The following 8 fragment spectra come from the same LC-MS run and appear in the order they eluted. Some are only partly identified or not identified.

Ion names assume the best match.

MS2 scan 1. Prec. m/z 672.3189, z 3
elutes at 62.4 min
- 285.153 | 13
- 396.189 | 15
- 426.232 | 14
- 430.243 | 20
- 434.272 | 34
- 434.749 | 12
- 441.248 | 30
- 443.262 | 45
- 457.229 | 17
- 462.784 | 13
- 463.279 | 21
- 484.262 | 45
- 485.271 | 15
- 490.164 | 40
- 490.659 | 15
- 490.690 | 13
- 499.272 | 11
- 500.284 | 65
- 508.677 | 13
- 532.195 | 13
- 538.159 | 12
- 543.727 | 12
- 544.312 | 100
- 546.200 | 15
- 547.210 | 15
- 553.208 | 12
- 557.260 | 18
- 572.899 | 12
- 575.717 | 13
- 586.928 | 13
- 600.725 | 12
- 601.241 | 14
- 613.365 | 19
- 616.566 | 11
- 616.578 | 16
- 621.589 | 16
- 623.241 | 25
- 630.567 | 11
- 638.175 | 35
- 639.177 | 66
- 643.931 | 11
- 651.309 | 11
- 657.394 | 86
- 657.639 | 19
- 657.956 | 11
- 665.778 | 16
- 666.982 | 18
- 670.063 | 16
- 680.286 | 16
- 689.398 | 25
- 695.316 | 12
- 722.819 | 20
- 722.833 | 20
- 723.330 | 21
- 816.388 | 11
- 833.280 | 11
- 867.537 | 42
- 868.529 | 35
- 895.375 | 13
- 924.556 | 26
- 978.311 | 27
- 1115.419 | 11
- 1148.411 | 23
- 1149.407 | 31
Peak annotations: 443.26 = y4 | 544.31 = y5 | 657.39 = y6 | 867.54 = y8 | 434.27 = y8(2+) | 924.56 = y9 | 462.78 = y9(2+) | 689.40 = y14(2+) | 285.15 = b3 | 638.18 = b6 | 978.31 = b10 | 1148.41 = b12 | 426.23 = y4-NH3 | 1149.41 = b12 M+1
Proposed peptides:
#1 VNAGDQPGADLGPLITPQAK and an iron(III) ion in place of three protons (+52.911 Da), position not fixed by the fragments (confidence 40%)
#2 other (confidence 60%)
Observed mass: 2013.935 Da

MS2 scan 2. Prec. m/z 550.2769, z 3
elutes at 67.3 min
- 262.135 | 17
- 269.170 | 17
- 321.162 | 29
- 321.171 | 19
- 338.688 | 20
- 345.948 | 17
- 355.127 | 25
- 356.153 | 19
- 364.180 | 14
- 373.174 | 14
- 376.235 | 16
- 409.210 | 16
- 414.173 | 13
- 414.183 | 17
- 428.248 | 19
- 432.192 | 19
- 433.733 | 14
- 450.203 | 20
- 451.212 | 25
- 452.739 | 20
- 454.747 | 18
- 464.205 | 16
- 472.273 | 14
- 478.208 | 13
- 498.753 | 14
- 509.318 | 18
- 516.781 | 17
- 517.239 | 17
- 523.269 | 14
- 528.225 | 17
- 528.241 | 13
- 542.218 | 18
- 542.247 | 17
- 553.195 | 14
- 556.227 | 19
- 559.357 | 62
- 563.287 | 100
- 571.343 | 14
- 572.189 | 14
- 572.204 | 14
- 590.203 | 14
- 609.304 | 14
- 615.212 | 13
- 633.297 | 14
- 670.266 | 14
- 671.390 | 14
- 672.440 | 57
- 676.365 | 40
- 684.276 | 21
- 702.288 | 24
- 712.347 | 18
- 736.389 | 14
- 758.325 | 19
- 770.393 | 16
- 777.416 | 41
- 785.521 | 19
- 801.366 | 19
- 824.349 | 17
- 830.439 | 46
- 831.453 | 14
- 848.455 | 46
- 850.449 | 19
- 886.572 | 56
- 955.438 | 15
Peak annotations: 321.16 = y2 | 450.20 = y3 | 563.29 = y4 | 676.37 = y5 | 338.69 = y5(2+) | 777.42 = y6 | 848.46 = y7 | 702.29 = b6 | 801.37 = b7 | 432.19 = y3-H2O | 830.44 = y7-H2O | 684.28 = b6-H2O | 955.44 = b9-H2O
Proposed peptides:
#1 LQDEDTVATLLEC(+71.04)K (confidence 99%)
Modified residues: propionamide on C13 | Protein match: 2',3'-cyclic-nucleotide 3'-phosphodiesterase (CNP, P09543) | Organism: Homo sapiens | Observed mass: 1647.809 Da

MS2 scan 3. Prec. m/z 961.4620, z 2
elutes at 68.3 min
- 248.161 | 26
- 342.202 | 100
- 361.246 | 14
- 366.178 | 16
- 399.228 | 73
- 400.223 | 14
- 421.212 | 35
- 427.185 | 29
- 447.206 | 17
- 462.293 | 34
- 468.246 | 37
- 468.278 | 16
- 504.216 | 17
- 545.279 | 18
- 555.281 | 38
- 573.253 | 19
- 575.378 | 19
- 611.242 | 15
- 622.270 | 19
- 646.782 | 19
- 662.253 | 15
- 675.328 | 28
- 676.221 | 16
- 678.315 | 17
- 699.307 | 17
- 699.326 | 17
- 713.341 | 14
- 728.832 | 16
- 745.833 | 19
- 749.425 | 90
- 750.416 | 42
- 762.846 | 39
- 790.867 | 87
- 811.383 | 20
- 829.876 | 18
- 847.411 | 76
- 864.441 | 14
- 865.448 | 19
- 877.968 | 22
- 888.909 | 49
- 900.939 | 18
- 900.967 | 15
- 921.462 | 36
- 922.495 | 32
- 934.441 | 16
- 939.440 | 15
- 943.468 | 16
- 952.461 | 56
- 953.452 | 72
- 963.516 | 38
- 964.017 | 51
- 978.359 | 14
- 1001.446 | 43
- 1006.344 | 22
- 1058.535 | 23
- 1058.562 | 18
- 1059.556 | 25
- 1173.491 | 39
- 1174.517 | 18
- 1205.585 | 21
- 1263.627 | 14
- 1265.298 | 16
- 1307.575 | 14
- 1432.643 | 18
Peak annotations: 248.16 = y2 | 361.25 = y3 | 462.29 = y4 | 575.38 = y5 | 749.43 = y6 | 864.44 = y7 | 921.46 = y8 | 1058.54 = y9 | 1205.59 = y10 | 675.33 = y12(2+) | 790.87 = y14(2+) | 847.41 = y15(2+) | 342.20 = b3 | 399.23 = b4 | 1001.45 = b9 | 1173.49 = b11 | 699.31 = b7-H2O | 952.46 = parent-H2O(2+) | 504.22 = internal DC(+71.04)LT
Proposed peptides:
#1 (+27.99)-TVIGC(+71.04)SGFHGDC(+71.04)LTLTK (confidence 90%)
Modified residues: formylation on the N-terminus, propionamide on C5 and propionamide on C12 | Protein match: Proteasome subunit beta type-1 (PSMB1, P20618) | Organism: Homo sapiens | Observed mass: 1920.909 Da

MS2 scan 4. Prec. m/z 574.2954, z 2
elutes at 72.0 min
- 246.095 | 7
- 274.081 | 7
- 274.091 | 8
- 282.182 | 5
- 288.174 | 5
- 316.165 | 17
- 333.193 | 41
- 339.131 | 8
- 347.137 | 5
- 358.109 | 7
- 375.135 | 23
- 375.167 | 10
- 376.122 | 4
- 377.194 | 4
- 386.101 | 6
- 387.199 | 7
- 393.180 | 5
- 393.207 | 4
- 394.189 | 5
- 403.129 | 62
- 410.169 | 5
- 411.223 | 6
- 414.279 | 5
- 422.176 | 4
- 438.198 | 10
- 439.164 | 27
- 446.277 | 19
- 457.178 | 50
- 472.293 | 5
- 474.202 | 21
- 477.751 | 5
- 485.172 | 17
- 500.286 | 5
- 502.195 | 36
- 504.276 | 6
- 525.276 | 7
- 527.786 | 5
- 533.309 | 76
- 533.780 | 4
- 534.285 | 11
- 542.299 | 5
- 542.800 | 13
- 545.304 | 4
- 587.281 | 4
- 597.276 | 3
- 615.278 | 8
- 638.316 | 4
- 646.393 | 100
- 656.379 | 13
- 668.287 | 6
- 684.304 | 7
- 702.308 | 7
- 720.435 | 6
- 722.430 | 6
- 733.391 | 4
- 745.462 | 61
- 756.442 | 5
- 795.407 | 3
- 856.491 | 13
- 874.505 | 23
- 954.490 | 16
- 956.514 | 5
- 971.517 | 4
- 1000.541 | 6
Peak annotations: 333.19 = y2 | 446.28 = y3 | 533.31 = y4 | 646.39 = y5 | 745.46 = y6 | 874.51 = y7 | 403.13 = b3 | 502.20 = b4 | 615.28 = b5 | 702.31 = b6 | 316.17 = y2-NH3 | 856.49 = y7-H2O | 971.52 = y8-NH3 | 386.10 = b3-NH3 | 485.17 = b4-NH3 | 597.28 = b5-H2O | 684.30 = b6-H2O | 375.14 = a3 | 474.20 = a4 | 500.29 = internal ISLW
Proposed peptides:
#1 (+27.99)-MNEVISLWK (confidence 90%)
Modified residues: formylation on the N-terminus | Protein match: Spectrin alpha chain, non-erythrocytic 1 (SPTAN1, Q13813) | Organism: Homo sapiens | Observed mass: 1146.576 Da

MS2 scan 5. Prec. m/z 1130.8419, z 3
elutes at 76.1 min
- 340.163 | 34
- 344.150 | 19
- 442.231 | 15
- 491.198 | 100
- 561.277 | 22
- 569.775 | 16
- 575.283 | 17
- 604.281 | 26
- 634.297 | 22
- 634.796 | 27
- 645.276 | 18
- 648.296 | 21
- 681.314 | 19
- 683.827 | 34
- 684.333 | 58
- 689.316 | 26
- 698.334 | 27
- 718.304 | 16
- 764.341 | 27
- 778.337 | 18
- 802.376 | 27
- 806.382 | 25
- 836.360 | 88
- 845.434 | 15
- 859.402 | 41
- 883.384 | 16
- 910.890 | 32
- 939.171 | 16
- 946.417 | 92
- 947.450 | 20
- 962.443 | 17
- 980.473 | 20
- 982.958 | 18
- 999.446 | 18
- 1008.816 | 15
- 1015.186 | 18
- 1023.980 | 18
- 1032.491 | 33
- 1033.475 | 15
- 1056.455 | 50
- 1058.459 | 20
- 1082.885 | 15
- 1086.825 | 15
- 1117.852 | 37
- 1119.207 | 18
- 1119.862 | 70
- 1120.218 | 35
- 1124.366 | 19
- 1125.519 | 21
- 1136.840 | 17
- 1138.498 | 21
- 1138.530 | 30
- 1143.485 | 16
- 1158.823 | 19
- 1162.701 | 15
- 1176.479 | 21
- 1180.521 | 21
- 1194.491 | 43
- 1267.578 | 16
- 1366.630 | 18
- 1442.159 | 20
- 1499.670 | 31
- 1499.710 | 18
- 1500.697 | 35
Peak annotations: 491.20 = y4 | 604.28 = y5 | 802.38 = y7 | 859.40 = y8 | 1033.48 = y10 | 1499.67 = y16 | 648.30 = b6 | 836.36 = b8 | 1194.49 = b12 | 1176.48 = b12-H2O | 340.16 = internal PGGGA
Proposed peptides:
#1 (+27.99)-LYQSAGGMPGGM(+15.99)PGGFPGGGAPPSGGASSGPTIEEVD (confidence 15%)
#2 LYQS(+27.99)AGGMP(+15.99)GGMPGGFPGGGAPPSGGASSGPTIEEVD (confidence 15%)
#3 LYQS(+27.99)AGGMPGGM(+15.99)PGGFPGGGAPPSGGASSGPTIEEVD (confidence 10%)
#4 other (confidence 60%)
These differ only in where the modification sits.
Observed mass: 3389.504 Da

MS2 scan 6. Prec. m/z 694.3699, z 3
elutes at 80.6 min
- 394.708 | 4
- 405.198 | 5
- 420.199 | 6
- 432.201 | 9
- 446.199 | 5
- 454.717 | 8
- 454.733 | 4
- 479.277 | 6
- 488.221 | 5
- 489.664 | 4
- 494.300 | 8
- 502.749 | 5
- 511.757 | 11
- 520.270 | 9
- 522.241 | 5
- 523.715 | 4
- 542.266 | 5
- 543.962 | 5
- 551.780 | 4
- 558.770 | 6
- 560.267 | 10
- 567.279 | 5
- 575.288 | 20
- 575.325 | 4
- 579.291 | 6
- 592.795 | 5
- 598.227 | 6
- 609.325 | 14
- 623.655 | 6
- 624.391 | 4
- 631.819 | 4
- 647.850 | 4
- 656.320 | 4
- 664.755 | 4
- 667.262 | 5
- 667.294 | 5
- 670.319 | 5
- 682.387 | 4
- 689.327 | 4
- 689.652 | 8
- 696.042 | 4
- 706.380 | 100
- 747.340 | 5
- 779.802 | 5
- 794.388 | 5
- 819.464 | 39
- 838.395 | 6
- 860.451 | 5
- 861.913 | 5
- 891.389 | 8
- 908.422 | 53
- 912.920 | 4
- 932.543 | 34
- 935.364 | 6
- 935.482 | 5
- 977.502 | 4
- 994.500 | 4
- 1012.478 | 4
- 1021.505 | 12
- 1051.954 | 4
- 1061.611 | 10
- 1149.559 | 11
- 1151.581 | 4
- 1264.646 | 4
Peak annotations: 494.30 = y4 | 609.33 = y5 | 706.38 = y6 | 819.46 = y7 | 932.54 = y8 | 579.29 = b6 | 794.39 = b8 | 908.42 = b9 | 454.72 = b9(2+) | 1021.51 = b10 | 1149.56 = b11 | 575.29 = b11(2+) | 891.39 = b9-NH3 | 446.20 = b9-NH3(2+) | 502.75 = b10-NH3(2+)
Proposed peptides:
#1 AN(+0.98)ALHATNNLQIIPDFSLK (confidence 90%)
Modified residues: deamidation on N2 | Protein match: Rabankyrin-5 (ANKFY1, Q9P2R3) | Organism: Homo sapiens | Observed mass: 2080.088 Da

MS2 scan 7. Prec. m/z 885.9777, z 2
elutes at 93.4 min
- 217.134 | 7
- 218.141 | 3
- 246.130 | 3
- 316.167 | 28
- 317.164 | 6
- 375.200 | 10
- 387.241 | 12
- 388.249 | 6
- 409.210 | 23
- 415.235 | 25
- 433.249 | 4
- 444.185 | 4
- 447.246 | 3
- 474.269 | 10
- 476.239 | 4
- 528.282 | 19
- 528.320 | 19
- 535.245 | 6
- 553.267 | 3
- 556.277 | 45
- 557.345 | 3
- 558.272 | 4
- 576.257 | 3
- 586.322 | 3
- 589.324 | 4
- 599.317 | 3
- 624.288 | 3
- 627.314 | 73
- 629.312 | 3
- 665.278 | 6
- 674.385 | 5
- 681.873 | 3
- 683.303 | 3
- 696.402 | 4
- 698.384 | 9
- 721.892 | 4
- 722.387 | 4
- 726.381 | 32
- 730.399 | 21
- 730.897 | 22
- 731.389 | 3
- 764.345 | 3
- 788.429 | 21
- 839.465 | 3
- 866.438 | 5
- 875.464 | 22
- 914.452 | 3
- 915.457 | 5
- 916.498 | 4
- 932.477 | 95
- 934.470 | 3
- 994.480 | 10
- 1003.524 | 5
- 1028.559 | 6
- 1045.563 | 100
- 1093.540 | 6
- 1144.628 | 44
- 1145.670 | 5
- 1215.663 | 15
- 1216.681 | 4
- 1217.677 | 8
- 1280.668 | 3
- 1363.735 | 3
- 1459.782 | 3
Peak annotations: 375.20 = y3 | 474.27 = y4 | 674.39 = y6 | 788.43 = y7 | 875.46 = y8 | 932.48 = y9 | 1045.56 = y10 | 1144.63 = y11 | 1215.66 = y12 | 681.87 = y13(2+) | 1459.78 = y14 | 730.40 = y14(2+) | 409.21 = b4 | 556.28 = b5 | 627.31 = b6 | 726.38 = b7 | 839.47 = b8 | 915.46 = y9-NH3 | 721.89 = y14-NH3(2+) | 1280.67 = b13-NH3 | 528.28 = a5 | 599.32 = a6 | 698.38 = a7 | 316.17 = internal PFA | 415.24 = internal PFAV | 528.32 = internal PFAVI | 722.39 = y14-NH3(2+) M+1 | 730.90 = y14(2+) M+1
Proposed peptides:
#1 (-18.01)-ESIPFAVIGSNTVVEAR (confidence 75%)
#2 other (confidence 25%)
Observed mass: 1769.941 Da

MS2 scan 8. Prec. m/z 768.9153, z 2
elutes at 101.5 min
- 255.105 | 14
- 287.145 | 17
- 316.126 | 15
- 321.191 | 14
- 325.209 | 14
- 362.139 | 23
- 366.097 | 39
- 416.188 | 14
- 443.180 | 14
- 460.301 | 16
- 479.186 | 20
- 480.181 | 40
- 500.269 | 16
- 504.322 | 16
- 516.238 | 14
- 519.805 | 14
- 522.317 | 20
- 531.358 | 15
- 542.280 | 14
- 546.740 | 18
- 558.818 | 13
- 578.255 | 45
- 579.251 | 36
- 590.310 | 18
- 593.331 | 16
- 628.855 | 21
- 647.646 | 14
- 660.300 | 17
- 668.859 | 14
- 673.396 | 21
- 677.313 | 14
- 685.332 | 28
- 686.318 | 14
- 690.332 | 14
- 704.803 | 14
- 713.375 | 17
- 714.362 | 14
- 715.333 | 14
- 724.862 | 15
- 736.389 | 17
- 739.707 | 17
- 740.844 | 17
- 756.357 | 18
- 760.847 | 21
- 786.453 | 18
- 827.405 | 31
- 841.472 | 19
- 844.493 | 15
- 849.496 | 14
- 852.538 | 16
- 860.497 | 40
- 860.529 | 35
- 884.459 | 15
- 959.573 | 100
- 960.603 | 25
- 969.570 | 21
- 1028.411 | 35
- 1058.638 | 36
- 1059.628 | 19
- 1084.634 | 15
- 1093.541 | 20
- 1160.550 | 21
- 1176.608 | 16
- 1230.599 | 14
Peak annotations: 531.36 = y5 | 860.50 = y8 | 959.57 = y9 | 1058.64 = y10 | 366.10 = b3 | 479.19 = b4 | 578.26 = b5 | 677.31 = b6 | 1160.55 = b11-H2O
Proposed peptides:
#1 C(+47.98)VDLVVSELATVIK (confidence 40%)
#2 other (confidence 60%)
Observed mass: 1535.816 Da

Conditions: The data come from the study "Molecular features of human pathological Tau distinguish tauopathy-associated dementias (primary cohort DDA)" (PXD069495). The sample material stems from Homo sapiens. Conditions of this sample: material: cerebral cortex; clinical group: chronic traumatic encephalopathy; extract: sarkosyl-insoluble fraction. The peptides come from proteins digested with trypsin. Which instrument? timsTOF Pro.